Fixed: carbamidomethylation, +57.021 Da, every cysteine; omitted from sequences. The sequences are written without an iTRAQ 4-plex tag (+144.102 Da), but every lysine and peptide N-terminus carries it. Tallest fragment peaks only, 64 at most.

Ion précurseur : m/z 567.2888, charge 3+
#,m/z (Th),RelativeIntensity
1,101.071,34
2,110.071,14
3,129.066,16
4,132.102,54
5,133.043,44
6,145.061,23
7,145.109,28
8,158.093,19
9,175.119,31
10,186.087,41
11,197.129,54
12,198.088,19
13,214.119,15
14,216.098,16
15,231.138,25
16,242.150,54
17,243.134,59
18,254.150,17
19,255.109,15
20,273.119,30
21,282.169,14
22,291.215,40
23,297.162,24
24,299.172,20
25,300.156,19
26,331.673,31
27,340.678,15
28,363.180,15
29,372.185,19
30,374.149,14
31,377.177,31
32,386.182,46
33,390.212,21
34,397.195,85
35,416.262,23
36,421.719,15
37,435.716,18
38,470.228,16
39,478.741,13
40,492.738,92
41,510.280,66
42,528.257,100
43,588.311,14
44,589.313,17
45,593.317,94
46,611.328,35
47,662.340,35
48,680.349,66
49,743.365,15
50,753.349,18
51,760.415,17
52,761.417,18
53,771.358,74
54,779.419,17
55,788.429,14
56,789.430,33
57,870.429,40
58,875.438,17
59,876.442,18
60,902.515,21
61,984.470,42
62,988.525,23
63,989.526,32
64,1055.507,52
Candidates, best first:
- HDLTCVNALQSGQI | 0.99
PTMs: only the fixed ones
Molecular formula: C68[13C]3H118N21[15N]O24S
Cleavages seen: 9 of 13
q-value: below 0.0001
Protein: Epididymal-specific lipocalin-5 (Lcn5, A2AJB7)
Organism: Mus musculus
Identified fragments: Imm-Q 101.071 | Imm-H 110.071 | y1 132.102 | Imm-C(cam) 133.043 | internal-SG 145.061 | intact tag 145.109 | internal-NA-28 158.093 | internal-NA 186.087 | internal-QS-18 198.088 | internal-VN 214.119 | internal-QS 216.098 | y2-18 242.150 | y2-17 243.134 | internal-QSG-18 255.109 | internal-QSG 273.119 | b1 282.169 | b4-18^2+ 297.162 | y3-18 299.172 | y3-17 300.156 | internal-CVN 374.149 | b5-18^2+ 377.177 | b5^2+ 386.182 | b2 397.195 | b6^2+ 435.716 | b7^2+ 492.738 | b3 510.280 | b8^2+ 528.257 | b4-18 593.317 | b4 611.328 | a5 743.365 | b5-18 753.349 | b5 771.358 | b6 870.429 | b7 984.470 | b8 1055.507

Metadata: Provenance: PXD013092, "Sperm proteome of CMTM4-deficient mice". Species sampled: Mus musculus. Experimental condition: material: sperm; itraq mix: Cmtm4 knockout and wild type. Protease: trypsin. Run on Q Exactive.